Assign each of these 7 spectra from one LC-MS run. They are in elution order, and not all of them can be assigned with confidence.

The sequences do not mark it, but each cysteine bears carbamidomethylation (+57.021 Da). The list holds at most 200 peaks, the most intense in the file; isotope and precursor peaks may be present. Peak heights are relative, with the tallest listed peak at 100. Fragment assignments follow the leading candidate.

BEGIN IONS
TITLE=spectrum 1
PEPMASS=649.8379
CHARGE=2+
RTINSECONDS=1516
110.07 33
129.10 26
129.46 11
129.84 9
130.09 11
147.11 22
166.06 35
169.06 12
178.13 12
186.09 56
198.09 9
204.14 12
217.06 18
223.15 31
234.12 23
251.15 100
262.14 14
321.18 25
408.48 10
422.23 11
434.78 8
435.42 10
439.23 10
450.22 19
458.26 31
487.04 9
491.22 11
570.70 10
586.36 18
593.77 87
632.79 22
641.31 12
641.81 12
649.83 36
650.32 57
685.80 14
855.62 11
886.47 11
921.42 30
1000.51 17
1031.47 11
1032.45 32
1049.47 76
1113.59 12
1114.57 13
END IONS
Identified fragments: 129.10 (y1-18), 130.09 (y1-17), 147.11 (y1), 169.06 (b2-17), 186.09 (b2), 262.14 (y2), 458.26 (y4), 586.36 (y5), 649.83 (parent^2), 886.47 (y8), 1000.51 (y9), 1113.59 (y10)
Peptide matches:
- GQLNDGQKPVDK (99%)

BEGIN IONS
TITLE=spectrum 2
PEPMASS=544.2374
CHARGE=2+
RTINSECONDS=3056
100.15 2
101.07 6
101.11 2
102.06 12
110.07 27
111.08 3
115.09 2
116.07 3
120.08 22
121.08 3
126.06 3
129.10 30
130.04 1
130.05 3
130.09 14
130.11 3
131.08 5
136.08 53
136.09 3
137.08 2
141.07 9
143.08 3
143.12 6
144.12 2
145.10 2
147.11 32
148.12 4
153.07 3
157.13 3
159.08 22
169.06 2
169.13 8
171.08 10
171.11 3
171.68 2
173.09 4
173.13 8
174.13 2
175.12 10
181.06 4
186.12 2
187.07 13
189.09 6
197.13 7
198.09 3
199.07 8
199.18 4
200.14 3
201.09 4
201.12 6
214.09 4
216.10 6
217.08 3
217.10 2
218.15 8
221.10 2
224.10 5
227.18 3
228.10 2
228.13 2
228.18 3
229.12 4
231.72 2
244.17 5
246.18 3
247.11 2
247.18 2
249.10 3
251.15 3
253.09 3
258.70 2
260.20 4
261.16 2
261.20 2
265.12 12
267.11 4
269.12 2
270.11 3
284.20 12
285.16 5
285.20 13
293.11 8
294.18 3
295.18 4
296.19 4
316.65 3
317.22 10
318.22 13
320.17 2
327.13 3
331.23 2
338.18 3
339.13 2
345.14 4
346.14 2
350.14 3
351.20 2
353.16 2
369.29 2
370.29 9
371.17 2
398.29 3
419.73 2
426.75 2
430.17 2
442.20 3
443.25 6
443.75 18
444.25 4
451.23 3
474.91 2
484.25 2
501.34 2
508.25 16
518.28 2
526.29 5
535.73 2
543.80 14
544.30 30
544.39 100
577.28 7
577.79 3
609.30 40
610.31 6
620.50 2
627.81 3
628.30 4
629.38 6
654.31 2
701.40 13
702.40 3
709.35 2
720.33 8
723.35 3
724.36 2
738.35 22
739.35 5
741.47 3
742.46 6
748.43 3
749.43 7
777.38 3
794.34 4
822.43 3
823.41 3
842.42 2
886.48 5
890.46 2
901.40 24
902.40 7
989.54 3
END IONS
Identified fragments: 102.06 (immonium E), 120.08 (immonium F), 121.08 (immonium F M+1), 136.08 (immonium Y), 137.08 (immonium Y M+1), 159.08 (a2), 169.06 (b2-18), 175.12 (y1), 187.07 (b2), 350.14 (b3), 442.20 (y7-18^2), 451.23 (y3), 508.25 (y4), 535.73 (parent-17^2), 609.30 (y5), 610.31 (y5 M+1), 720.33 (y6-18), 738.35 (y6), 739.35 (y6 M+1), 901.40 (y7), 902.40 (y7 M+1)
Peptide matches:
- GEYETGFER (99%)

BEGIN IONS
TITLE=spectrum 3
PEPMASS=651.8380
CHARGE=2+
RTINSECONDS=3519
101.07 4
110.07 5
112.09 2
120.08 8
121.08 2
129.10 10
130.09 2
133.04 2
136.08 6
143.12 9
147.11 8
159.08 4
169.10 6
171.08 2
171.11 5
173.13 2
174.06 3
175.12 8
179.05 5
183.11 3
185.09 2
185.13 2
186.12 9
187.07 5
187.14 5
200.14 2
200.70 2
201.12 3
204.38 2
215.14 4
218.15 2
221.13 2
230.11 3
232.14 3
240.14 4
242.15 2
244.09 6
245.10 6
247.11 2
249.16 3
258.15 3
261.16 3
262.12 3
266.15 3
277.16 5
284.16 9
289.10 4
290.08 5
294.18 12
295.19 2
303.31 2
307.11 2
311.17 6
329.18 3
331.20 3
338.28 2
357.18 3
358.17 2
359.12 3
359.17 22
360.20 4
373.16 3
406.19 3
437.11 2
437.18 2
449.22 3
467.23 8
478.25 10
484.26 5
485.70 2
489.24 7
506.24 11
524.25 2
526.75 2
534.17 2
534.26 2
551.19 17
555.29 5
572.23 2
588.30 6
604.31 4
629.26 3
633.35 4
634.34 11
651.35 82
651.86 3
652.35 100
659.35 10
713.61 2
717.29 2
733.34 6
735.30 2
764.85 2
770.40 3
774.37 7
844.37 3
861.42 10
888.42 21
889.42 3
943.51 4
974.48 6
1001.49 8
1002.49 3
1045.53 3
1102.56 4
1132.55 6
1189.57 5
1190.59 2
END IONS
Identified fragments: 101.07 (immonium Q), 112.09 (immonium R-17), 143.12 (a2), 171.11 (b2), 175.12 (y1), 240.14 (b3-18), 311.17 (b4-18), 329.18 (b4), 358.17 (y6-18^2), 604.31 (y5), 733.34 (y6), 844.37 (y7-17), 861.42 (y7), 974.48 (y8), 1045.53 (y9), 1132.55 (y10)
Peptide matches:
- AVSALQESDNLR (99%)

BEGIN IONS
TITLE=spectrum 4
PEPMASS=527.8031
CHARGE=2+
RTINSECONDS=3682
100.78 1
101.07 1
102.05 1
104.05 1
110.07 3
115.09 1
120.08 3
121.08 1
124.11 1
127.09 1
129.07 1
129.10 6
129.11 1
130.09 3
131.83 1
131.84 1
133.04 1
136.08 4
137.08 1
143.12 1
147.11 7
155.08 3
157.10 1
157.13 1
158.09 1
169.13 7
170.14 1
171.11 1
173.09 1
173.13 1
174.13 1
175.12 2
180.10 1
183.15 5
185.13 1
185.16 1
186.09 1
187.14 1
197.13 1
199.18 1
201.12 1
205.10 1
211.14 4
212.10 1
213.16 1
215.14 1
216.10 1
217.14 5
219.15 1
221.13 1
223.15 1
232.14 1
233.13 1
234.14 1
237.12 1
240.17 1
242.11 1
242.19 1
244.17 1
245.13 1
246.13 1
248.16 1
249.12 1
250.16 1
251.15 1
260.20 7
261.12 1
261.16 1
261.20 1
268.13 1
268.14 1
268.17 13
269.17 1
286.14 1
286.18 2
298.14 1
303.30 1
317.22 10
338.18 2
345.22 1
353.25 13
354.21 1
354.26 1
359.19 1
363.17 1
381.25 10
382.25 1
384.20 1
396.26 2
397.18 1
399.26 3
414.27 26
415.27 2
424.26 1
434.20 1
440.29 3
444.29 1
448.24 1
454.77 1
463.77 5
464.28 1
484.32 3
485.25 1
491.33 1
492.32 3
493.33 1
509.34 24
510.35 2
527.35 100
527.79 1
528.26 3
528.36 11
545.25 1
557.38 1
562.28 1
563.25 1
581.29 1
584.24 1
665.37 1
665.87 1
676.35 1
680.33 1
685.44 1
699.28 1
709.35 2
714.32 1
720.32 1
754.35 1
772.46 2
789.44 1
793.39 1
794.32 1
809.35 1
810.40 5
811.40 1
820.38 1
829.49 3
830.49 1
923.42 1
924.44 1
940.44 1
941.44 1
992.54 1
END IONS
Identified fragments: 101.07 (a2), 129.07 (b2), 129.11 (immonium R), 158.09 (y1-17), 175.12 (y1), 232.14 (y2), 345.22 (y3), 444.29 (y4), 454.77 (y9-18^2), 463.77 (y9^2), 464.28 (y9^2 M+1), 557.38 (y5), 685.44 (y6), 772.46 (y7), 829.49 (y8), 830.49 (y8 M+1)
Peptide matches:
- AGPGSQLVIGR (90%)

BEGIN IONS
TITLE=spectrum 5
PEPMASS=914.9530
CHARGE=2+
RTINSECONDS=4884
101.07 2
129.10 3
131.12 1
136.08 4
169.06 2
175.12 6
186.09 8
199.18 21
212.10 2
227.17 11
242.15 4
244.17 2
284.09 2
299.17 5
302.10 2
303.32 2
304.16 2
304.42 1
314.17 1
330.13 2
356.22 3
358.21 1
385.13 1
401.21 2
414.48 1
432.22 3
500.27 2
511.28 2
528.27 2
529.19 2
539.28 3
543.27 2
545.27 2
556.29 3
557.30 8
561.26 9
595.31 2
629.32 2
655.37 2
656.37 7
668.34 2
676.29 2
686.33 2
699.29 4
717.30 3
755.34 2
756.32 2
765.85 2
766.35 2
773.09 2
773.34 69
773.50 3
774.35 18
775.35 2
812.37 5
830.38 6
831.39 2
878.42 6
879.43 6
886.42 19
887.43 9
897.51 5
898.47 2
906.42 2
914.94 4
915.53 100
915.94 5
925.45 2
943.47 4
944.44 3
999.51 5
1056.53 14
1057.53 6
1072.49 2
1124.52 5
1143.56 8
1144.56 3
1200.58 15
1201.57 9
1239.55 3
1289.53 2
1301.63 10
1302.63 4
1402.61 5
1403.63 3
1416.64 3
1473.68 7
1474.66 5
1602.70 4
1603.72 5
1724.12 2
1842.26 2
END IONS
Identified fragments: 101.07 (immonium Q), 175.12 (y1), 199.18 (a2), 227.17 (b2), 284.09 (internal-EGD-18), 302.10 (internal-EGD), 304.16 (y2), 356.22 (b3), 432.22 (y3), 500.27 (y8^2), 528.27 (b5), 561.26 (y4), 629.32 (b6), 676.29 (y5), 686.33 (b7), 755.34 (b8-18), 756.32 (y6-17), 773.34 (y6), 774.35 (y6 M+1), 775.35 (y6 M+2), 812.37 (b9-18), 830.38 (b9), 831.39 (b9 M+1), 886.42 (y7), 887.43 (y7 M+1), 906.42 (parent-17^2), 914.94 (parent^2), 925.45 (b10-18), 943.47 (b10), 999.51 (y8), 1056.53 (y9), 1057.53 (y9 M+1), 1143.56 (y10), 1144.56 (y10 M+1), 1200.58 (y11), 1301.63 (y12), 1302.63 (y12 M+1), 1416.64 (y13), 1473.68 (y14), 1602.70 (y15)
Peptide matches:
- LIEGDTGSGIIPDEQER (99%)

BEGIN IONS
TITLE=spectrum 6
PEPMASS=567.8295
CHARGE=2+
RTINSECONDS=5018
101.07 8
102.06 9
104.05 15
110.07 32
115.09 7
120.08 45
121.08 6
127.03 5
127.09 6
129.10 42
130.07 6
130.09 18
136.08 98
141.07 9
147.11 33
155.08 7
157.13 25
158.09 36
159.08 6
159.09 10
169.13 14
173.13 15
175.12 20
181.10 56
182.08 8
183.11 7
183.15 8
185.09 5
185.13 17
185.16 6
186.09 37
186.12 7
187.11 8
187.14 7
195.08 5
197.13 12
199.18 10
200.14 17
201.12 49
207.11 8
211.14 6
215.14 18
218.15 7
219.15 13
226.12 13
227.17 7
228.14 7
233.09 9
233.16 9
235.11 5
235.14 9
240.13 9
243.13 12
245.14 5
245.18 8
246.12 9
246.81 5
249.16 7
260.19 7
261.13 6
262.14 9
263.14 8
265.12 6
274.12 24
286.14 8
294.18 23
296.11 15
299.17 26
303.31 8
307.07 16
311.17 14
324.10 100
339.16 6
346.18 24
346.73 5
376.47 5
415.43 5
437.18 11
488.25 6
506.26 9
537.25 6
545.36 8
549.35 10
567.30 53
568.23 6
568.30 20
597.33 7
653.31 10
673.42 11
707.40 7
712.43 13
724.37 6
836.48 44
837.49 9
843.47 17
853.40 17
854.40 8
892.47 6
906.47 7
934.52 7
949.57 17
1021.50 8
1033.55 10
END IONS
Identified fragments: 101.07 (immonium Q), 129.10 (y1-18), 130.09 (y1-17), 136.08 (immonium Y), 147.11 (y1), 158.09 (a2), 186.09 (b2), 200.14 (y2-18), 201.12 (y2-17), 218.15 (y2), 299.17 (b3), 506.26 (internal-IYQT), 545.36 (y5), 673.42 (y6), 836.48 (y7), 837.49 (y7 M+1), 949.57 (y8)
Peptide matches:
- NAIYQTLLAK (99%)

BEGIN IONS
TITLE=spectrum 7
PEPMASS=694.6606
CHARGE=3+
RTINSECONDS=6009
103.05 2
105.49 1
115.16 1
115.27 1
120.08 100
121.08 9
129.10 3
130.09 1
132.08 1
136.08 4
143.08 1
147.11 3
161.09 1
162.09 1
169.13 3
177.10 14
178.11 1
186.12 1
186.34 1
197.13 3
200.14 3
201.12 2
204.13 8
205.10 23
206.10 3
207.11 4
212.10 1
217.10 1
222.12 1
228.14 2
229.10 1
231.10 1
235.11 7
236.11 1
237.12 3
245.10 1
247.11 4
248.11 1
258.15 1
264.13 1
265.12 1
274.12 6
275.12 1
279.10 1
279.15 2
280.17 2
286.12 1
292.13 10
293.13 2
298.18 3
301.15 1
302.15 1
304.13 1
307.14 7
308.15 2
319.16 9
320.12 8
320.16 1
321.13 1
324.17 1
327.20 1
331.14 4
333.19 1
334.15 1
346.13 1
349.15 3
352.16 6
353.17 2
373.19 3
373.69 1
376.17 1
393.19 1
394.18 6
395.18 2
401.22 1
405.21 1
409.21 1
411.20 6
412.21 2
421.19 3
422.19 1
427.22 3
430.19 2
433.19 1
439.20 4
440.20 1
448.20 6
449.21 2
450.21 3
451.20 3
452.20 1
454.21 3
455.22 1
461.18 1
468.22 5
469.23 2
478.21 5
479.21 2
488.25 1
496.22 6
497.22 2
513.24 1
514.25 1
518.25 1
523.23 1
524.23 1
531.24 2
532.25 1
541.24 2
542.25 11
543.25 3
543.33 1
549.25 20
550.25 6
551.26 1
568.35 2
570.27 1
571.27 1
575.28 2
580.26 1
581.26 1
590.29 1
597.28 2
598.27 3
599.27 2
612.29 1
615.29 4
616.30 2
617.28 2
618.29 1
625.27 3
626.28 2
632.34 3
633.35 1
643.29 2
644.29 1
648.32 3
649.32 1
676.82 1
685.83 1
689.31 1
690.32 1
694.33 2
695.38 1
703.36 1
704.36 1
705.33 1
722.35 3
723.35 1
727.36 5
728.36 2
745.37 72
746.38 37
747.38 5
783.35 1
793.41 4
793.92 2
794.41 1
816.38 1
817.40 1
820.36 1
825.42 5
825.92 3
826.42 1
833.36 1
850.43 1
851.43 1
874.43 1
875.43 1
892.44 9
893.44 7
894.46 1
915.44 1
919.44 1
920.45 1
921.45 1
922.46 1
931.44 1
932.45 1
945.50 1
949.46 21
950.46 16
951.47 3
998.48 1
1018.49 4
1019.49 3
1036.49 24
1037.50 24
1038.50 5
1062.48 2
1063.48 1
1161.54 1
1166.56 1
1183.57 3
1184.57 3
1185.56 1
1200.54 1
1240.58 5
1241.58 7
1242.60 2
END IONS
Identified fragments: 120.08 (immonium F), 121.08 (immonium F M+1), 129.10 (y1-18), 130.09 (y1-17), 136.08 (immonium Y), 147.11 (y1), 237.12 (a2), 247.11 (b2-18), 248.11 (b2-18 M+1), 265.12 (b2), 327.20 (internal-VLN), 518.25 (y5), 575.28 (y6), 590.29 (b5), 703.36 (b6), 705.33 (y7-17), 722.35 (y7), 723.35 (y7 M+1), 817.40 (b7)
Peptide matches:
- TYEPVLNEDDLAFGGEANK (60%)

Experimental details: The protease here was trypsin. Ions fragmented via HCD.